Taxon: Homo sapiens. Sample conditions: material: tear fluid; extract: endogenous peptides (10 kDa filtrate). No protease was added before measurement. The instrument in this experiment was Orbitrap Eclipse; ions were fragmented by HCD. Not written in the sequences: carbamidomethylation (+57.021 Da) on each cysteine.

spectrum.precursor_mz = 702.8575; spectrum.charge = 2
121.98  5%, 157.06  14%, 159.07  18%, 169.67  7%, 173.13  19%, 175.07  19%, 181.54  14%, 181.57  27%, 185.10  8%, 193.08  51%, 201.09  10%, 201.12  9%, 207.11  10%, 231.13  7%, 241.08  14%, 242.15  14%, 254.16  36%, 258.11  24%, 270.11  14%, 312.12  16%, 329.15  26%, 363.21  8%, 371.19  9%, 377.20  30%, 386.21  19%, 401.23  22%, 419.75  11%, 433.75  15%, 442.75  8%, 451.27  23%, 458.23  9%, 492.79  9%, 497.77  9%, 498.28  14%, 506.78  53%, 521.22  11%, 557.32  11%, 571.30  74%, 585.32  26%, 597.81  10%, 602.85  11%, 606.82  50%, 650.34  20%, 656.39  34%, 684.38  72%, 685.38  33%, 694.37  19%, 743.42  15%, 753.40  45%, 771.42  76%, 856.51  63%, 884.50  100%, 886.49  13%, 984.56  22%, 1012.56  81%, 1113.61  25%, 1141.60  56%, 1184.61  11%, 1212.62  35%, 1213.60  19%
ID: PRFPSVSLQEASS
Estimated probability: 99%
PTMs: none; Precursor error: -2.9 ppm; Share of listed intensity explained: 78%; Backbone bonds with an ion: 11 of 12; Protein: Proline-rich protein 4 (PRR4, Q16378); Organism: Homo sapiens
What each peak is:
121.98  5% = n/a, 157.06  14% = n/a, 159.07  18% = internal-AS, 169.67  7% = n/a, 173.13  19% = internal-SL-CO, 175.07  19% = y2-H2O, 181.54  14% = n/a, 181.57  27% = n/a, 185.10  8% = n/a, 193.08  51% = y2, 201.09  10% = internal-EA, 201.12  9% = internal-SL, 207.11  10% = n/a, 231.13  7% = n/a, 241.08  14% = n/a, 242.15  14% = internal-LQ, 254.16  36% = b2, 258.11  24% = internal-QE, 270.11  14% = n/a, 312.12  16% = n/a, 329.15  26% = n/a, 363.21  8% = n/a, 371.19  9% = internal-LQE, 377.20  30% = b7-H2O²⁺, 386.21  19% = b7²⁺, 401.23  22% = b3, 419.75  11% = n/a, 433.75  15% = b8-H2O²⁺, 442.75  8% = b8²⁺, 451.27  23% = n/a, 458.23  9% = n/a, 492.79  9% = n/a, 497.77  9% = n/a, 498.28  14% = b4, 506.78  53% = b9²⁺, 521.22  11% = y5, 557.32  11% = a5, 571.30  74% = b10²⁺, 585.32  26% = b5, 597.81  10% = b11-H2O²⁺, 602.85  11% = n/a, 606.82  50% = b11²⁺, 650.34  20% = b12²⁺, 656.39  34% = a6, 684.38  72% = b6, 685.38  33% = n/a, 694.37  19% = n/a, 743.42  15% = a7, 753.40  45% = b7-H2O, 771.42  76% = b7, 856.51  63% = a8, 884.50  100% = b8, 886.49  13% = n/a, 984.56  22% = a9, 1012.56  81% = b9, 1113.61  25% = a10, 1141.60  56% = b10, 1184.61  11% = n/a, 1212.62  35% = b11, 1213.60  19% = n/a